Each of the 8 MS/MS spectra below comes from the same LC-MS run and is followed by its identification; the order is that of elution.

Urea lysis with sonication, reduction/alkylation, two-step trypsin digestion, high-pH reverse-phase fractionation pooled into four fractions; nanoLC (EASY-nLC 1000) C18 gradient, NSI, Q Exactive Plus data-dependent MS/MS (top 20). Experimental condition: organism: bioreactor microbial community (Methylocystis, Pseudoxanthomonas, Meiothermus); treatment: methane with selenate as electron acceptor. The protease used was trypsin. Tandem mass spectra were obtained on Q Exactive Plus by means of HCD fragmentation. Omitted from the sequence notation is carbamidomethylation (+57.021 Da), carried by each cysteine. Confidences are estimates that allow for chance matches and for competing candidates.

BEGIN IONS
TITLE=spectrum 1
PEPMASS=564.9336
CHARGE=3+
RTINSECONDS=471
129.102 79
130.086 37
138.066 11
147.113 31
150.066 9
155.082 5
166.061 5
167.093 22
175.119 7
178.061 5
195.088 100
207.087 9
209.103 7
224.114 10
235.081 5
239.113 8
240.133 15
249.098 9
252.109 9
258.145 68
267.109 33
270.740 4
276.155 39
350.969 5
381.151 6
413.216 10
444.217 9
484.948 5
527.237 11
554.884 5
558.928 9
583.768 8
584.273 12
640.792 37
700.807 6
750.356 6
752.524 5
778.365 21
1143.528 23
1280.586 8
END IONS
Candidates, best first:
  HGTERPGSCALNHEK 99%
Elemental formula: C68H109N25O24S
Theoretical neutral mass: 1691.7798 Da
Error: -0.5 ppm
Explained intensity: 81%
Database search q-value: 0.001
Peak labels: y1 = 147.113 | y2 = 276.155 | y3 = 413.216 | y14++ = 778.365 | b2 = 195.088 | b10++ = 527.237 | b11++ = 583.768 | b12 = 1280.586 | b12++ = 640.792 | y1-H2O = 129.102 | y1-NH3 = 130.086 | y2-H2O = 258.145 | b13-NH3++ = 700.807 | a2 = 167.093 | parent-H2O+++ = 558.928 | int. PG = 155.082 | int. NH-CO = 224.114 | int. HE-CO = 239.113 | int. HE-H2O = 249.098 | int. NH = 252.109 | int. HE = 267.109 | int. NHE = 381.151 | int. GTER = 444.217

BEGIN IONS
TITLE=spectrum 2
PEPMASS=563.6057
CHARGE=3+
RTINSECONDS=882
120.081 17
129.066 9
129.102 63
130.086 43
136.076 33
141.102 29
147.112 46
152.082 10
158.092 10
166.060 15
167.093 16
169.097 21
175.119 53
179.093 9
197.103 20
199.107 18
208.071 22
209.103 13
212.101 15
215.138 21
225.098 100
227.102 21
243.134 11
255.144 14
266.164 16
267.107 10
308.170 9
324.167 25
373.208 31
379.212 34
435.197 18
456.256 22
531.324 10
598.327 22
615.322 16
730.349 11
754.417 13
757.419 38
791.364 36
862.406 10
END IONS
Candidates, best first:
  SHVAHELHEEFPEK 90%
Elemental formula: C75H109N21O24
Theoretical neutral mass: 1687.7954 Da
Error: -0.1 ppm
Explained intensity: 37%
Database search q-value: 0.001
Peak labels: y1 = 147.112 | y3 = 373.208 | b2 = 225.098 | b3 = 324.167 | y1-H2O = 129.102 | y1-NH3 = 130.086 | a2 = 197.103 | int. HVA = 308.170 | F immonium = 120.081

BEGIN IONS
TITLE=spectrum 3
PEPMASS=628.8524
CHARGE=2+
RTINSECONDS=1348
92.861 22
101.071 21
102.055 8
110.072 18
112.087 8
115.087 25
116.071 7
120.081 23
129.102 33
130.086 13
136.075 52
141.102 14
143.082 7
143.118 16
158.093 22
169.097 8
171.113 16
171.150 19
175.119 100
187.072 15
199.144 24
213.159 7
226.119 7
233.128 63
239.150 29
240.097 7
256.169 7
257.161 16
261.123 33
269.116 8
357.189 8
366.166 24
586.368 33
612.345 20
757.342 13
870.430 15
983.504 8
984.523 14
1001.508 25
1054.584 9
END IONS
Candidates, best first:
  VRDGEEALLVR 99%
Elemental formula: C53H93N17O18
Theoretical neutral mass: 1255.6884 Da
Error: +1.4 ppm
Explained intensity: 30%
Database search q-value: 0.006
Peak labels: y1 = 175.119 | y9 = 1001.508 | b7 = 757.342 | b8 = 870.430 | b9 = 983.504 | y1-NH3 = 158.093 | y2-NH3 = 257.161 | b2-NH3 = 239.150 | E immonium = 102.055 | R-NH3 immonium = 112.087

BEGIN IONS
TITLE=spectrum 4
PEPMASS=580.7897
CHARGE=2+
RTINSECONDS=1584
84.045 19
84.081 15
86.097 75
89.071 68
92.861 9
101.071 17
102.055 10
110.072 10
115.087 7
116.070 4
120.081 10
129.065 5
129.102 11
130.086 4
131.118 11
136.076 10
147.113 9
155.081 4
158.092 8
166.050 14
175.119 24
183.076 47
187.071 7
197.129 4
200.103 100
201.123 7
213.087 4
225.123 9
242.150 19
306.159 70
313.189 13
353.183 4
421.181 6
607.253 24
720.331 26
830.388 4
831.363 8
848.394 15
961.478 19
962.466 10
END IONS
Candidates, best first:
  AQIQIGEDMR 99%
Elemental formula: C47H81N15O17S
Theoretical neutral mass: 1159.5656 Da
Error: -0.6 ppm
Explained intensity: 69%
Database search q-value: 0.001
Peak labels: y1 = 175.119 | y2 = 306.159 | y3 = 421.181 | y5 = 607.253 | y6 = 720.331 | y7 = 848.394 | y8 = 961.478 | b2 = 200.103 | b3 = 313.189 | y1-NH3 = 158.092 | y7-H2O = 830.388 | y7-NH3 = 831.363 | b2-NH3 = 183.076 | int. GE = 187.071 | int. QI = 242.150 | E-H2O immonium = 84.045 | L/I immonium = 86.097 | Q immonium = 101.071 | E immonium = 102.055

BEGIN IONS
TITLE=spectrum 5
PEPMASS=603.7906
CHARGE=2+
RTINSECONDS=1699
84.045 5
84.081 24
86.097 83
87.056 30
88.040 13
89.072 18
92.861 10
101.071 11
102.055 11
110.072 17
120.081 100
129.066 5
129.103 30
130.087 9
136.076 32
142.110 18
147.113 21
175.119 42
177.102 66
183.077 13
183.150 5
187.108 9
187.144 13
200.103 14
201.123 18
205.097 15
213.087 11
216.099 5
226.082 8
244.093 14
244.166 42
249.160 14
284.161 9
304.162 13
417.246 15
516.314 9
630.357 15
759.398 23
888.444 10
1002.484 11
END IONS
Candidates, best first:
  GFNEENVLER 99%
Elemental formula: C51H79N15O19
Theoretical neutral mass: 1205.5677 Da
Error: -0.8 ppm
Explained intensity: 57%
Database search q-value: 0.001
Peak labels: y1 = 175.119 | y2 = 304.162 | y3 = 417.246 | y4 = 516.314 | y5 = 630.357 | y6 = 759.398 | y7 = 888.444 | y8 = 1002.484 | b2 = 205.097 | a2 = 177.102 | int. NE-CO = 216.099 | int. NE-H2O = 226.082 | int. NE = 244.093 | E-H2O immonium = 84.045 | L/I immonium = 86.097 | N immonium = 87.056 | E immonium = 102.055 | F immonium = 120.081

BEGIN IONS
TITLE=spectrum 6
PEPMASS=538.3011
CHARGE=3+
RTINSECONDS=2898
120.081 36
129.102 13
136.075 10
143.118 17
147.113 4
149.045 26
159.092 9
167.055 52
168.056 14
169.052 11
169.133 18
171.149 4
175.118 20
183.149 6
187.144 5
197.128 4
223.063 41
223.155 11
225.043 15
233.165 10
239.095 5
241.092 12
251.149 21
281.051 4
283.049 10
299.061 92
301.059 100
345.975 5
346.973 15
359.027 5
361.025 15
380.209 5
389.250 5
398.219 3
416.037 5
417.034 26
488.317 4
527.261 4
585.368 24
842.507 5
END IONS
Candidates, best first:
  HLFEIM[Oxidation]AGLPVTIR 99%
Elemental formula: C74H121N19O19S
Theoretical neutral mass: 1611.8807 Da
Error: +0.5 ppm
Explained intensity: 19%
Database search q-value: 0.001
Peak labels: y1 = 175.118 | y3 = 389.250 | y4 = 488.317 | y5 = 585.368 | b2 = 251.149 | b3 = 398.219 | b4 = 527.261 | b3-H2O = 380.209 | a2 = 223.155 | F immonium = 120.081

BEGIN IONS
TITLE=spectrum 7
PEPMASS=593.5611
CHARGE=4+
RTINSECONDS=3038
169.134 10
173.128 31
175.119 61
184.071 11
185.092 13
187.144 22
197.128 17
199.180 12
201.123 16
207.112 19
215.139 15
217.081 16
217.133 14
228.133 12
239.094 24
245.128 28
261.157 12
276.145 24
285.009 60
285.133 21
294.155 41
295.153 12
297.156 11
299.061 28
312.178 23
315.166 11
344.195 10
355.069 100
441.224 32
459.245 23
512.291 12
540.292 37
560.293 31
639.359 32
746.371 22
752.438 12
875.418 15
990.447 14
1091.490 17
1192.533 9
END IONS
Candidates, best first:
  GVHFVVLNSILTTDEWTFHR 99%
Elemental formula: C110H163N29O30
Theoretical neutral mass: 2370.2121 Da
Error: +1.4 ppm
Explained intensity: 62%
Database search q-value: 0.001
Peak labels: y1 = 175.119 | y2 = 312.178 | y3 = 459.245 | y4 = 560.293 | y5 = 746.371 | y6 = 875.418 | y7 = 990.447 | y8 = 1091.490 | y9 = 1192.533 | b3 = 294.155 | b4 = 441.224 | b5 = 540.292 | b6 = 639.359 | b7 = 752.438 | y2-NH3 = 295.153 | b3-H2O = 276.145 | int. SI-CO = 173.128 | int. LT-CO = 187.144 | int. LT-H2O = 197.128 | int. SI = 201.123 | int. LT = 215.139 | int. TD = 217.081 | int. LN = 228.133 | int. HF = 285.133 | int. LNS-H2O = 297.156 | int. LNS = 315.166

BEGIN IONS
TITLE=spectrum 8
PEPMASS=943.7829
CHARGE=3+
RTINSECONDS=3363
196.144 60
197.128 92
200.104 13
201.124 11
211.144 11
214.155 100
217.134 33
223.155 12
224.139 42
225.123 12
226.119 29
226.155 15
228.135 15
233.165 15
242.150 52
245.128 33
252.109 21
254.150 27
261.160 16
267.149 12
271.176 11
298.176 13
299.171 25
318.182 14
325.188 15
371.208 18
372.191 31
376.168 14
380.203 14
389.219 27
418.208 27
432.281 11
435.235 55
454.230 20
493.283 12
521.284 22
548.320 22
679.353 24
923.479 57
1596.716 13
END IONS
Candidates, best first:
  QLFFLGVNHICM[Oxidation]DWEPFMLPYR 90%
Elemental formula: C133H189N31O32S3
Theoretical neutral mass: 2828.3277 Da
Error: -0.3 ppm
Explained intensity: 58%
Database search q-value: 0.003
Peak labels: y3 = 435.235 | y4 = 548.320 | y5 = 679.353 | y7 = 923.479 | b2 = 242.150 | b3 = 389.219 | y3-NH3 = 418.208 | b2-H2O = 224.139 | b2-NH3 = 225.123 | b3-H2O = 371.208 | b3-NH3 = 372.191 | a2 = 214.155 | int. LP = 211.144 | int. PF-CO = 217.134 | int. LF-CO = 233.165 | int. PF = 245.128 | int. NH = 252.109 | int. LF = 261.160 | int. FLG = 318.182 | int. PFM = 376.168